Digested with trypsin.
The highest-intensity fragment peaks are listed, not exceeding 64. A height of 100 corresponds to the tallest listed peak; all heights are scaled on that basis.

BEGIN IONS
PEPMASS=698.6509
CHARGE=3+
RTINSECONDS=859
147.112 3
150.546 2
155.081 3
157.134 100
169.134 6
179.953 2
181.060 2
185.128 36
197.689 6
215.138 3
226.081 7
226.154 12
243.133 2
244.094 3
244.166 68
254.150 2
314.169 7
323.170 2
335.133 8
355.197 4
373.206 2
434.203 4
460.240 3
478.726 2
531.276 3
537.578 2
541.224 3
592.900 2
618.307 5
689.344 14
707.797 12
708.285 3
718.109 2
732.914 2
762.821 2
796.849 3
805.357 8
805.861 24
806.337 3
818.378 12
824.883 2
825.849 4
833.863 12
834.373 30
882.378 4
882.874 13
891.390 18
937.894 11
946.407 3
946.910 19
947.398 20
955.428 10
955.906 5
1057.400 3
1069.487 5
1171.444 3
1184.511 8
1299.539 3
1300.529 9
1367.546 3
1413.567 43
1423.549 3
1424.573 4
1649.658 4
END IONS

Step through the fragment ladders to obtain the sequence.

The precursor m/z of 698.6509 at charge 3+ translates to a neutral mass of 2092.931 Da.

From the C-terminus, the y series, with water plus one proton (19.018) as its origin:
y1 147.112: +128.094 = K
y2 244.166: +97.054 = P
y3 373.206: +129.040 = E
y4 460.240: +87.034 = S
y5 531.276: +71.036 = A
y6 618.307: +87.031 = S
y7 689.344: +71.037 = A
y8 818.378: +129.034 = E
y10 1069.487: +251.109 = a gap consistent with H + N
y11 1184.511: +115.024 = D
y12 1299.539: +115.028 = D
y13 1413.567: +114.028 = N
Difference between MH+ and the last y ion: 680.37 = a gap, not read here

b-ion ladder, read starting at the N-terminus, from a single proton (1.007):
b2 185.128: +184.121 = a gap consistent with A + L/I
b3 314.169: +129.041 = E

Between the cleavages of b 314.169 and y 1413.567, by the precursor mass: 367.21 = a gap, not read here

Putting the steps together: [184.121]E[367.21]NDD[251.109]EASASEPK. This is not a full sequence.

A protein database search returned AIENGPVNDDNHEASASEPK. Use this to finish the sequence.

AI accounts for the 184.121 gap (calc. 184.121).
NGPV accounts for the 367.21 gap (calc. 367.186).
NH accounts for the 251.109 gap (calc. 251.102).
The whole peptide comes to 2092.930 Da, against 2092.931 measured.

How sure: confident, 99%
Peak annotations: y(1) at 147.112 | internal GP at 155.081 | a(2) at 157.134 | b(2) at 185.128 | internal IE-CO at 215.138 | internal EN-H2O at 226.081 | y(2)-H2O at 226.154 | internal IE at 243.133 | internal EN at 244.094 | y(2) at 244.166 | internal GPV at 254.150 | b(3) at 314.169 | y(3)-H2O at 355.197 | y(3) at 373.206 | y(4) at 460.240 | y(5) at 531.276 | internal PVNDD at 541.224 | y(6) at 618.307 | y(7) at 689.344 | y(15)-NH3++ at 796.849 | y(15)++ at 805.357 | y(8) at 818.378 | y(16)++ at 833.863 | y(17)-NH3++ at 882.378 | y(18)-H2O++ at 946.407 | y(10) at 1069.487 | y(11) at 1184.511 | y(12) at 1299.539 | y(13) at 1413.567